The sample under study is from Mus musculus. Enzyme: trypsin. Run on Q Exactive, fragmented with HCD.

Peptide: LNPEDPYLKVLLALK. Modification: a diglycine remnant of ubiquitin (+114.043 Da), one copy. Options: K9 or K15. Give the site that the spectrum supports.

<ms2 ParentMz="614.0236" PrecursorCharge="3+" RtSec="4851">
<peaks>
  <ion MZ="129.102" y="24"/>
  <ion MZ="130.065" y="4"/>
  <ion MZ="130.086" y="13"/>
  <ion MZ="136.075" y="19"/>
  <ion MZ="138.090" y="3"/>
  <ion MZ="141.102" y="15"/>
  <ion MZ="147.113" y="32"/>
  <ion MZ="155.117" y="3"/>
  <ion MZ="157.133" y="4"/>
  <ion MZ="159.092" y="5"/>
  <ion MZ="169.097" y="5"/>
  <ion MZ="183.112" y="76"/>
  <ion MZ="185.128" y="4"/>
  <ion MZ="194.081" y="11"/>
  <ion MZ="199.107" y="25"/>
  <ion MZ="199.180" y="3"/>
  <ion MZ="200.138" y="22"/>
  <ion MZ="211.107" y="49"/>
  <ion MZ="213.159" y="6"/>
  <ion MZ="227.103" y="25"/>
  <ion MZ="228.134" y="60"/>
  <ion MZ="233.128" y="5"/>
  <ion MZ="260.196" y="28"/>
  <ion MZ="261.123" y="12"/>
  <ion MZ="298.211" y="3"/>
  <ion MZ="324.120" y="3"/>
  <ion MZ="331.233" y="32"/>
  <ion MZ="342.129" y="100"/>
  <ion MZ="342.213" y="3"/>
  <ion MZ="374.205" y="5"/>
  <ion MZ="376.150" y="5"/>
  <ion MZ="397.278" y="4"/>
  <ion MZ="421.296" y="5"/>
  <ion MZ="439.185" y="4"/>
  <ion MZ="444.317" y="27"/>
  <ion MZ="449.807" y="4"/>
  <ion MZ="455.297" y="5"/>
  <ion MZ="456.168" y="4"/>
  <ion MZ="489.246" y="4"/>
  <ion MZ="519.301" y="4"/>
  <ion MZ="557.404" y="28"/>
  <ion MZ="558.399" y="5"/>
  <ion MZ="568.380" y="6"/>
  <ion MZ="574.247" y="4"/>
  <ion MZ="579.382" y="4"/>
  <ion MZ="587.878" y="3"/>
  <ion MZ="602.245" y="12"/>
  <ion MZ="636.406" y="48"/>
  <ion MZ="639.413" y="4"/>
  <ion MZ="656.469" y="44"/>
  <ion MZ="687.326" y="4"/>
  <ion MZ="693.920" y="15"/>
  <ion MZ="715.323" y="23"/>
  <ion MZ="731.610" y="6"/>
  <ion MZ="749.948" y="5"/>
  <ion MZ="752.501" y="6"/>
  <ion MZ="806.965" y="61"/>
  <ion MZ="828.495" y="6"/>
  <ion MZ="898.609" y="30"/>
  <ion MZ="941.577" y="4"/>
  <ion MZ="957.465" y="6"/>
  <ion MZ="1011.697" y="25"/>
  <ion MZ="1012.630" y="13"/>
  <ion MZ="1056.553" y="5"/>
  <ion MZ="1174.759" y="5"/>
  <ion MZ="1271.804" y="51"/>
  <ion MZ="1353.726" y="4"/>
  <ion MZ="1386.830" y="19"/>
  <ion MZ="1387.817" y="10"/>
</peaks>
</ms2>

Result: site K9, LNPEDPYLK[GG]VLLALK. A modification at K9 accounts for y1 at 147.113, y3 at 331.233 and y6 at 656.469, whereas one at K15 does not.

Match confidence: confident
Peak annotations: y1-H2O = 129.102, y1-NH3 = 130.086, immonium Y = 136.075, y1 = 147.113, internal LA-CO = 157.133, internal LA = 185.128, internal PE-CO = 199.107, a2 = 200.138, b2-NH3 = 211.107, internal VL = 213.159, internal PE = 227.103, b2 = 228.134, internal PY-CO = 233.128, y2 = 260.196, internal PY = 261.123, internal LLA = 298.211, internal PED-H2O = 324.120, y3 = 331.233, internal PED = 342.129, internal K[GG]V = 342.213, internal PYL = 374.205, internal DPY = 376.150, internal VLLA = 397.278, y4 = 444.317, y7^2+ = 449.807, internal LK[GG]V = 455.297, internal NPED = 456.168, y5 = 557.404, internal LK[GG]VL = 568.380, y9^2+ = 587.878, internal PEDPY = 602.245, y10^2+ = 636.406, y6 = 656.469, y11^2+ = 693.920, internal PEDPYL = 715.323, y13^2+ = 806.965, internal PYLK[GG]VL = 828.495, y7 = 898.609, y8 = 1011.697, y9 = 1174.759, y10 = 1271.804, y11 = 1386.830